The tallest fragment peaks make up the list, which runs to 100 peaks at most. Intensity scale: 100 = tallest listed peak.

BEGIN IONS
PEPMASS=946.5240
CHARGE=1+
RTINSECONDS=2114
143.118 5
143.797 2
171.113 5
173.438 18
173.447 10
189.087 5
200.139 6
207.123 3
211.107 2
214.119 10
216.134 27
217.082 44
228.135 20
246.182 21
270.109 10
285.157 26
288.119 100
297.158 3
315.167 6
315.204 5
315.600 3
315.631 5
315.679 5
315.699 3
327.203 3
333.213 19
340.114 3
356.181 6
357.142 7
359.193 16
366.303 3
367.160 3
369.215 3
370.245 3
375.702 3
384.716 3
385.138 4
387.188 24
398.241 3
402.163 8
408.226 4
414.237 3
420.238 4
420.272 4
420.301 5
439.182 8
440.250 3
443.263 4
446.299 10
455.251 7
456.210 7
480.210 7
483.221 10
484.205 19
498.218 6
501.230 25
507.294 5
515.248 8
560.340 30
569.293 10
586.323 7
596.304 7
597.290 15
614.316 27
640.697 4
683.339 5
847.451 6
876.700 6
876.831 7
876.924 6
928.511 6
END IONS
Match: SEAVNLSKV (prob. 99%)
Modifications: none; Molecular formula: C40H71N11O15; Monoisotopic mass: 945.5131 Da; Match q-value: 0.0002; Organism: Homo sapiens; Measured neutral mass: 945.517 Da; Order not fixed by the main ion series: S1-E2, K8-V9
Peaks accounted for: int. AV-CO = 143.118, int. AV = 171.113, a2 = 189.087, int. NL-CO = 200.139, int. VN = 214.119, int. SK = 216.134, b2 = 217.082, int. NL = 228.135, y2 = 246.182, int. AVN = 285.157, b3 = 288.119, int. NLS-H2O = 297.158, int. NLS = 315.167, y3-H2O = 315.204, int. VNL = 327.203, y3 = 333.213, a4 = 359.193, b4 = 387.188, int. AVNL = 398.241, int. VNLS = 414.237, int. NLSK = 443.263, y4 = 446.299, b5-H2O = 483.221, b5-NH3 = 484.205, b5 = 501.230, y5 = 560.340, a6 = 586.323, b6-H2O = 596.304, b6-NH3 = 597.290, b6 = 614.316, b7-H2O = 683.339, parent-H2O = 928.511

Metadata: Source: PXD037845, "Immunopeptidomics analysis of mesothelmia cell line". The biological material was derived from Homo sapiens. Proteolytic digestion was not part of the sample preparation. Acquired on Orbitrap Fusion.